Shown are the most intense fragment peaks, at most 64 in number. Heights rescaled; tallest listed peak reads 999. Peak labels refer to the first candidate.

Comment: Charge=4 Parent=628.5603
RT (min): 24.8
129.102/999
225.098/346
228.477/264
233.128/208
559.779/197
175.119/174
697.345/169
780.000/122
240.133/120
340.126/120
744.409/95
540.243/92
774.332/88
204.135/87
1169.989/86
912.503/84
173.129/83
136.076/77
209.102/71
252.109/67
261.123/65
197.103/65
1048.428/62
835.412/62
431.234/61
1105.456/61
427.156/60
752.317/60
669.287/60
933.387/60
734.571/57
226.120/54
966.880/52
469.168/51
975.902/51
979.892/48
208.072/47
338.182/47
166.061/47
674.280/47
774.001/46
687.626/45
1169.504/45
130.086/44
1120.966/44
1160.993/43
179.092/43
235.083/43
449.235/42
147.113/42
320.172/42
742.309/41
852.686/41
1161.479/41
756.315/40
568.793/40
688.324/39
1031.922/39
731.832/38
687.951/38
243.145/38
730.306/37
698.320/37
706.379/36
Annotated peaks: 175.119 is y1; 449.235 is y3; 559.779 is y8++; 568.793 is b12++; 688.324 is y11++; 697.345 is b15++; 706.379 is y5; 731.832 is y12++; 744.409 is b8; 835.412 is y6; 912.503 is b10
Sequence: STRLSGAAPAHSAADPWEKEHHR (good)
Molecular formula: C107H163N37O34
Organism: Homo sapiens
Neutral mass: 2510.212 Da
Residues whose order the peaks leave open: S1-A8, P9-A10, A13-D15, P16-W17, K19-E20

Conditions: The sample under study is from Homo sapiens. enzyme=trypsin. Acquired on Orbitrap Exploris 480 with HCD.